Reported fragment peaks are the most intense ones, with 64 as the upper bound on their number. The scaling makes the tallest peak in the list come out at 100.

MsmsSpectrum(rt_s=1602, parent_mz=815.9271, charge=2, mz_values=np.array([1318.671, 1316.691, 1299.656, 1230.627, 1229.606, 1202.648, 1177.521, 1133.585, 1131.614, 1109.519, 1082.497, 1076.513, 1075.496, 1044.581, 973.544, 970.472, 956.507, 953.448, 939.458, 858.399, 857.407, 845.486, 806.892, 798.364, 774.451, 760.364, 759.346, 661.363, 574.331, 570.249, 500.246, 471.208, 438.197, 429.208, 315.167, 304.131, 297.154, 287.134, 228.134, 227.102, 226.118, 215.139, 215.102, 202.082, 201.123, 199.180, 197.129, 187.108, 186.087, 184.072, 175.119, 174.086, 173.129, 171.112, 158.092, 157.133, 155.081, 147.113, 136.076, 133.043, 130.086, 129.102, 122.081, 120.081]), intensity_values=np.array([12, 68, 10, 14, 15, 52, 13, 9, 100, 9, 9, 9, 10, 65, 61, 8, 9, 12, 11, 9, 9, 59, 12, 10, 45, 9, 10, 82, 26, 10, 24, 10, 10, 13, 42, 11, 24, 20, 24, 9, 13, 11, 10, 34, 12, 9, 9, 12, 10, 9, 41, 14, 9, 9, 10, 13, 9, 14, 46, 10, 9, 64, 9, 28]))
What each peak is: y1-17 158.09; internal SL-28 173.13; a2 174.09; y1 175.12; b2-18 184.07; internal NA 186.09; internal SL 201.12; b2 202.08; internal LN 228.13; internal SAQ 287.13; b3-18 297.15; b3 315.17; b4 429.21; b5 500.25; b6-17 570.25; y6 574.33; y7 661.36; y8 774.45; y9 845.49; b9 857.41; y10 973.54; y11 1044.58; y12 1131.61; y13 1202.65; y14-17 1299.66; y14 1316.69
Likeliest peptide: NSLNASAQAISGTGALR - 99%
Modifications: none | Formula: C66H115N23O25 | Mass error: -2.3 ppm | Order not shown by the fragments: N1-S2, G12-L16

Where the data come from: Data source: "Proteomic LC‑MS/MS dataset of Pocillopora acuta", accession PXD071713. The biological source of the sample is Pocillopora acuta. The study asks which coral proteins change at the onset of metamorphosis, from swimming planula to the metamorphosis-committed settler (stage 4). Pools of larvae from distinct brooding Pocillopora acuta parent colonies were sampled at both stages to consider maternal carry-over effects. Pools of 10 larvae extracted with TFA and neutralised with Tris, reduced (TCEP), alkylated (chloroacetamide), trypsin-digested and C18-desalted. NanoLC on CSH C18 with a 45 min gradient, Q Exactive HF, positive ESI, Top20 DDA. The sample: material: whole larvae (pool of 10); time: stage 4 settler. Digestion enzyme: trypsin. These are HCD spectra acquired on Q Exactive HF.